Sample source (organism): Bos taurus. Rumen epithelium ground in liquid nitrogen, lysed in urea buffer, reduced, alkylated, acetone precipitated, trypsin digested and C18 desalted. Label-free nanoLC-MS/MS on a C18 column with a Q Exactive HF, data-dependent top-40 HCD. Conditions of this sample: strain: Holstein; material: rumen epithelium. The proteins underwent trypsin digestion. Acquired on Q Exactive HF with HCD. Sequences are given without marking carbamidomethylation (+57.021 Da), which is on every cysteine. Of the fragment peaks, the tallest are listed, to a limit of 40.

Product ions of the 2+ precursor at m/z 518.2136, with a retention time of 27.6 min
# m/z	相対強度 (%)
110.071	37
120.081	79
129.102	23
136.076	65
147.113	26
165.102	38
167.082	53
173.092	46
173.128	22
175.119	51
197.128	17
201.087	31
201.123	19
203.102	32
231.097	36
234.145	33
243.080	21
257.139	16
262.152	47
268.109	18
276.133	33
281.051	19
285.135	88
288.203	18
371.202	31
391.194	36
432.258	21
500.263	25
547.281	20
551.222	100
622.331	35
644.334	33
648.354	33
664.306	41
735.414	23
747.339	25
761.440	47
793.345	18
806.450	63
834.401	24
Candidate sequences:
  [-17.0265]-QMELCESR - 99%
Chemical formula: C40H66N12O16S2 | Calculated monoisotopic mass: 1034.4161 Da | Mass error: -3.3 ppm | From protein: Desmoplakin (DSP, E1BKT9) | Position in protein: 688-695 | Order taken from the database: Q1-M2
What each peak is: 175.119 = y1; 262.152 = y2; 391.194 = y3; 551.222 = y4; 664.306 = y5; 793.345 = y6; 243.080 = b2